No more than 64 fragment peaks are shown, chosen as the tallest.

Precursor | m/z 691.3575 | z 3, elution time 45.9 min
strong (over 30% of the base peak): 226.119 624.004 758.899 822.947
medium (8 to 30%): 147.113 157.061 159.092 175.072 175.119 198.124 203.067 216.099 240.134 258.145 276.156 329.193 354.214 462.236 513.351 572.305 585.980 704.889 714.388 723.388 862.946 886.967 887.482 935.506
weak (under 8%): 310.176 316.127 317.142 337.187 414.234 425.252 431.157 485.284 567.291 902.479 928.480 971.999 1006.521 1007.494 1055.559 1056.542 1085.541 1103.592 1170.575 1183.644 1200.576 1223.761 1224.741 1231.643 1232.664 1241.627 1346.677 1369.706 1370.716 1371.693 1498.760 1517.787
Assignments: 147.113 = y1 | 276.156 = y2 | 462.236 = y3 | 1103.592 = y8 | 1231.643 = y9 | 1346.677 = y10 | 723.388 = y11^2 | 758.899 = y12^2 | 822.947 = y13^2 | 886.967 = y14^2 | 935.506 = y15^2 | 624.004 = y15^3 | 203.067 = b2 | 258.145 = y2-H2O | 714.388 = y11-H2O^2 | 1498.760 = y12-H2O | 175.072 = a2 | 354.214 = internal PQK | 414.234 = internal KAVD | 425.252 = internal PQKA | 159.092 = imm(W)
Potential peptides:
1) SDPQKAVDQPRQLFWEK - 0.99
Mods: none
Formula: C93H142N26O28
Precursor mass error: +1.0 ppm
Matched intensity: 56%
Cleavages seen: 11 of 16
Protein's organism: Mus musculus
Observed mass: 2071.051 Da

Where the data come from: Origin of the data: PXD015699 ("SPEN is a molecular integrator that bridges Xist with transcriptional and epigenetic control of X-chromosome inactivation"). The sample comes from Mus musculus. Recorded for this sample: material: nuclear extract; extract: GFP-trap immunoprecipitate. Peptides were produced with trypsin as the protease. Acquired on Q Exactive HF-X with HCD.